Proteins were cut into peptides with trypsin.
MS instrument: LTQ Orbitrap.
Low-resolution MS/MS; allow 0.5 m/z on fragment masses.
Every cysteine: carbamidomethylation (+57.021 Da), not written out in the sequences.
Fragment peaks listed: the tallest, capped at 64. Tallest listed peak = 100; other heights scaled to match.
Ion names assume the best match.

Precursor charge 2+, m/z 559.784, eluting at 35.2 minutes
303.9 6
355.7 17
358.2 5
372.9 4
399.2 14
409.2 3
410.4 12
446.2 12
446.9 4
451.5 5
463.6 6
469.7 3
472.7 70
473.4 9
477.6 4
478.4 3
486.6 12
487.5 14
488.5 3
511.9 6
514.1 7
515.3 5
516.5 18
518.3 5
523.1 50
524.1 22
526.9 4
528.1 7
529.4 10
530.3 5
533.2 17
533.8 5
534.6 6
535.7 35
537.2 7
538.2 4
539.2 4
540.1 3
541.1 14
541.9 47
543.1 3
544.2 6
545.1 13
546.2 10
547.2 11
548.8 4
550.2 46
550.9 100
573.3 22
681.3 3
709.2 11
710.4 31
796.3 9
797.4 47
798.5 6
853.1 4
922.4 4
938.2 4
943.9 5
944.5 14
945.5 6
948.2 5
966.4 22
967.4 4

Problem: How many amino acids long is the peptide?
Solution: 10 residues long.

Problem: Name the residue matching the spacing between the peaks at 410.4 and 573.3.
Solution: The observed gap, 162.9, agrees with the residue mass of tyrosine (Y), 163.1.

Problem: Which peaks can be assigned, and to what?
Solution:
355.7 y6++
399.2 y7++ or b7++
409.2 b4+
410.4 y4+
472.7 y8++
516.5 y9++
546.2 b5+
550.9 precursor-H2O++
573.3 y5+
681.3 a6+
709.2 b6+
710.4 y6+
796.3 b7+
797.4 y7+
798.5 y7+ isotope
944.5 y8+
945.5 y8+ isotope
966.4 b9+
967.4 b9+ isotope

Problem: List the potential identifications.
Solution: SSFSHYSGLK(+6)
Conf.: very strong, 99%
Other candidates: n/a

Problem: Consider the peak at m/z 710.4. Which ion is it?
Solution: Ion: y6+. m/z: 710.4. Corresponds to the last 6 residues (HYSGLK), charge 1+.